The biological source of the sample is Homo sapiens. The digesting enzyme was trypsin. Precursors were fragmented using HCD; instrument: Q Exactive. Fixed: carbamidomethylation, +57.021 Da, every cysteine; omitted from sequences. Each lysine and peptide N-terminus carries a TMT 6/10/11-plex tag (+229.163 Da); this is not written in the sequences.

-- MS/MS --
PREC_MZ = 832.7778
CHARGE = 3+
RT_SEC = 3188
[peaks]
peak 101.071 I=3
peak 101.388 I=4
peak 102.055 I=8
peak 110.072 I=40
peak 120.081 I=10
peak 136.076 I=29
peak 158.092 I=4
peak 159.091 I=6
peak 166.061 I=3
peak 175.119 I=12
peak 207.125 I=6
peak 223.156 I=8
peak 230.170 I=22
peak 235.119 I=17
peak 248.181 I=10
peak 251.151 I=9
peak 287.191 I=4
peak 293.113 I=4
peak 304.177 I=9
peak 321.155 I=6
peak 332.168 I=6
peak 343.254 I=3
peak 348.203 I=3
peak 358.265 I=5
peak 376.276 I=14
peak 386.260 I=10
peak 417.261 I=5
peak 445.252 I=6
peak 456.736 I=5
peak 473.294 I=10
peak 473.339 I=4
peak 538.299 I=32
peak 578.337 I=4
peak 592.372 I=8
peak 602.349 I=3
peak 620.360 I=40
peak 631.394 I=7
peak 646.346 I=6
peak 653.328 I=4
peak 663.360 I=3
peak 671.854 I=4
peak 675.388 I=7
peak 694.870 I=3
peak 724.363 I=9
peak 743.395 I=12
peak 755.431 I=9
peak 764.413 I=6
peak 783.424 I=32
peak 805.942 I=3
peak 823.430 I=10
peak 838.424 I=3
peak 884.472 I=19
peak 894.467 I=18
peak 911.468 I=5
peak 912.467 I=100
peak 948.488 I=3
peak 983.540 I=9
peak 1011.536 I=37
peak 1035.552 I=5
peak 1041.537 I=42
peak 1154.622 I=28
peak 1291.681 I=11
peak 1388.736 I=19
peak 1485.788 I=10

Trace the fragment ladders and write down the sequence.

Precursor m/z 832.7778, charge 3+, neutral mass 2495.312 Da.

y series from the C-terminal end, starting value H2O + H+ (19.018):
y1 175.119: +156.101 = R
y? 538.299: +363.180 = unidentified residues
y? 653.328: +115.029 = D
y? 724.363: +71.035 = A
y? 823.430: +99.067 = V
y? 894.467: +71.037 = A
y? 1041.537: +147.070 = F
y? 1154.622: +113.085 = L/I
y? 1291.681: +137.059 = H
y? 1388.736: +97.055 = P
y? 1485.788: +97.052 = P
Final y -> MH+: 1010.53 = unidentified residues

Take a proton (1.007) as the start and read the b series from the N-terminus:
b1 287.191: +286.184 = G with the terminal +229.16
b2 386.260: +99.069 = V
b3 473.294: +87.034 = S
b4 620.360: +147.066 = F
b5 783.424: +163.064 = Y
b6 912.467: +129.043 = E
b7 1011.536: +99.069 = V

The steps fix GVSFYEVPPHLFAVAD(363.180 Da)R, where a mass stands for residues that they leave open. Read L as L or I.

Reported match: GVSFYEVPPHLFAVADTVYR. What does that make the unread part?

TVY weighs 363.179, for the gap of 363.180.
The peptide's calculated mass is 2495.305 Da.

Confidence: almost certain, 99%
Peaks accounted for:
| m/z | ion |
|---|---|
| 175.119 | y1 +R |
| 538.299 | y4 +TVY |
| 653.328 | y5 +D |
| 724.363 | y6 +A |
| 823.430 | y7 +V |
| 894.467 | y8 +A |
| 1041.537 | y9 +F |
| 1154.622 | y10 +L |
| 1291.681 | y11 +H |
| 646.346 | y11^2+ |
| 1388.736 | y12 +P |
| 694.870 | y12^2+ |
| 1485.788 | y13 +P |
| 743.395 | y13^2+ |
| 287.191 | b1 +G |
| 386.260 | b2 +V |
| 473.294 | b3 +S |
| 620.360 | b4 +F |
| 783.424 | b5 +Y |
| 912.467 | b6 +E |
| 1011.536 | b7 +V |
| 671.854 | b10^2+ +PPH |
| 158.092 | y1-NH3 |
| 321.155 | y2-NH3 |
| 602.349 | b4-H2O |
| 358.265 | a2 |
| 755.431 | a5 |
| 884.472 | a6 |
| 983.540 | a7 |
| 207.125 | internal PH-CO |
| 223.156 | internal HL-CO |
| 235.119 | internal PH |
| 251.151 | internal HL |
| 293.113 | internal YE |
| 348.203 | internal PHL |
| 663.360 | internal PPHLFA |
| 102.055 | Imm-E |
| 110.072 | Imm-H |
| 120.081 | Imm-F |
| 136.076 | Imm-Y |
| 230.170 | whole tag |